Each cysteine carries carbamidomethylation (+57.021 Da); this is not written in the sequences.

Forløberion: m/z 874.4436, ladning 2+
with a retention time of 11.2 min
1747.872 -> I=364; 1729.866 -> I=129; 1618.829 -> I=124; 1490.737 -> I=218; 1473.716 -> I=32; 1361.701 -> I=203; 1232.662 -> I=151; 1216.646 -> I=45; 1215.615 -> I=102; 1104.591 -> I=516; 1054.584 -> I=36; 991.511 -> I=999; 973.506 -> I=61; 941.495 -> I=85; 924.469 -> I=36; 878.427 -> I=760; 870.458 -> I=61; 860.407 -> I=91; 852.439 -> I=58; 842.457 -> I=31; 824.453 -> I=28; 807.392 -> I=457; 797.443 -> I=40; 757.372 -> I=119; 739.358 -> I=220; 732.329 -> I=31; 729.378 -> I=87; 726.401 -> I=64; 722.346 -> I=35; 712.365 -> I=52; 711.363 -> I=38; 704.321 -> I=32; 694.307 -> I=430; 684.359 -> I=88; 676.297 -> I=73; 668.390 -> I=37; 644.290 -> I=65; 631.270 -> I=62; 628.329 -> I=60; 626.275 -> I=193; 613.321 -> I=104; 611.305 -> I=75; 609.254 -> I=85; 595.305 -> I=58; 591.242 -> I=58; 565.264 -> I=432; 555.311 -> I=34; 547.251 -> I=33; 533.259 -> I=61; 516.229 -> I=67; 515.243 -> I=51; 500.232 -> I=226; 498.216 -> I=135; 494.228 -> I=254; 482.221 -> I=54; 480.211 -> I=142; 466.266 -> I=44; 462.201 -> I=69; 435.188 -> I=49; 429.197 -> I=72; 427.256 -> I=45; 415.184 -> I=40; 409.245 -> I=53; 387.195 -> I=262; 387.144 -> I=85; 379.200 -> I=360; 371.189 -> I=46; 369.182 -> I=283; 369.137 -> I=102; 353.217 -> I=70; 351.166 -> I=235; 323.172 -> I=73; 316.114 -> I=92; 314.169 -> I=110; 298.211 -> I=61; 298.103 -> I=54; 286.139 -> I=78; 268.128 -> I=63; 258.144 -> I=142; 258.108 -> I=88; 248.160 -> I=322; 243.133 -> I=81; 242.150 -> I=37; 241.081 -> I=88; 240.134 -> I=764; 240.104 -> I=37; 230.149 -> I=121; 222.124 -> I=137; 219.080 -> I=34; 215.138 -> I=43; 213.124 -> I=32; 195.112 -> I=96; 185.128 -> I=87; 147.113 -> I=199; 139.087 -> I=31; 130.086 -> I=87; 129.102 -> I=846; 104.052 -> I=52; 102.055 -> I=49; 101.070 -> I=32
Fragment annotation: 147.113 is y1 | 248.160 is y2 | 379.200 is y3 | 494.228 is y4 | 565.264 is y5 | 694.307 is y6 | 807.392 is y7 | 878.427 is y8 | 991.511 is y9 | 1104.591 is y10 | 1232.662 is y11 | 1361.701 is y12 | 1490.737 is y13 | 1618.829 is y14 | 258.144 is b2 | 516.229 is b4 | 644.290 is b5 | 757.372 is b6 | 870.458 is b7 | 941.495 is b8 | 1054.584 is b9 | 129.102 is y1-H2O | 130.086 is y1-NH3 | 547.251 is y5-H2O | 676.297 is y6-H2O | 973.506 is y9-H2O | 1473.716 is y13-NH3 | 240.134 is b2-H2O | 498.216 is b4-H2O | 626.275 is b5-H2O | 739.358 is b6-H2O | 852.439 is b7-H2O | 924.469 is b8-NH3 | 102.055 is a1 | 230.149 is a2 | 729.378 is a6 | 842.457 is a7 | 1747.872 is precursor | 185.128 is int(LA) | 215.138 is int(LE-CO) | 242.150 is int(QI) | 243.133 is int(LE) | 258.108 is int(EQ) | 298.103 is int(EAD-H2O) | 298.211 is int(ILA) | 314.169 is int(ALE) | 316.114 is int(EAD) | 371.189 is int(EQI) | 427.256 is int(LALE) | 429.197 is int(LEAD) | 500.232 is int(EEQI) | 515.243 is int(KEEQ) | 101.070 is immonium Q | 104.052 is immonium M
Peptide call: EKEEQILALEADMTK
Certainty: 0.99
Modified residues: none
Chemical formula: C74H126N18O28S
Bond coverage: 14 of 14
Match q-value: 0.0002
Order not shown by the fragments: none

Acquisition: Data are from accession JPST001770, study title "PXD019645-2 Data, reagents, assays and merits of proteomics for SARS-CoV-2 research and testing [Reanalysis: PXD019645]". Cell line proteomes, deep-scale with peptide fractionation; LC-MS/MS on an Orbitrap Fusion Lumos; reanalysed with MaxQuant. Proteins were proteolysed with trypsin. Instrument of acquisition: Orbitrap Fusion Lumos.